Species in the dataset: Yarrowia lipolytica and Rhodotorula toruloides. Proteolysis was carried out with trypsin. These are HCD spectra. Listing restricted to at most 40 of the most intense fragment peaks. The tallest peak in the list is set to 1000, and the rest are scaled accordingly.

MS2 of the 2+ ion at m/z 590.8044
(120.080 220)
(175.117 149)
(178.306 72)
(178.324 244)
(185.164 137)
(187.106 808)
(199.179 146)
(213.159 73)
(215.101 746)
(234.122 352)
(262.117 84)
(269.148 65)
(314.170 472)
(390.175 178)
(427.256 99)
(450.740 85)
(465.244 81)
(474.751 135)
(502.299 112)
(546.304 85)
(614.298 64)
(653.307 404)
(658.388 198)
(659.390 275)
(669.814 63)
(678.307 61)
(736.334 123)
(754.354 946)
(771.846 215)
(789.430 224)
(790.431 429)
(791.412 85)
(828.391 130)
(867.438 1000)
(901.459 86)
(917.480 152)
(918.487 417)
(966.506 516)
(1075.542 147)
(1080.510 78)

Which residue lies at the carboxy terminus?
Lysine, symbol K.

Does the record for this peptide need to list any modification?
No, nothing to report.

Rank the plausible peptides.
DVVLTGMNGFK
Match confidence: almost certain, 99%

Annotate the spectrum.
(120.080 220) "imm. F"
(175.117 149) "?"
(178.306 72) "?"
(178.324 244) "?"
(185.164 137) "internal VL-CO"
(187.106 808) "a2"
(199.179 146) "?"
(213.159 73) "internal VL"
(215.101 746) "b2"
(234.122 352) "?"
(262.117 84) "?"
(269.148 65) "?"
(314.170 472) "b3"
(390.175 178) "?"
(427.256 99) "b4"
(450.740 85) "?"
(465.244 81) "y4"
(474.751 135) "y9-H2O^2"
(502.299 112) "?"
(546.304 85) "?"
(614.298 64) "?"
(653.307 404) "y6"
(658.388 198) "?"
(659.390 275) "?"
(669.814 63) "?"
(678.307 61) "?"
(736.334 123) "?"
(754.354 946) "y7"
(771.846 215) "?"
(789.430 224) "?"
(790.431 429) "?"
(791.412 85) "?"
(828.391 130) "?"
(867.438 1000) "y8"
(901.459 86) "?"
(917.480 152) "?"
(918.487 417) "?"
(966.506 516) "y9"
(1075.542 147) "?"
(1080.510 78) "?"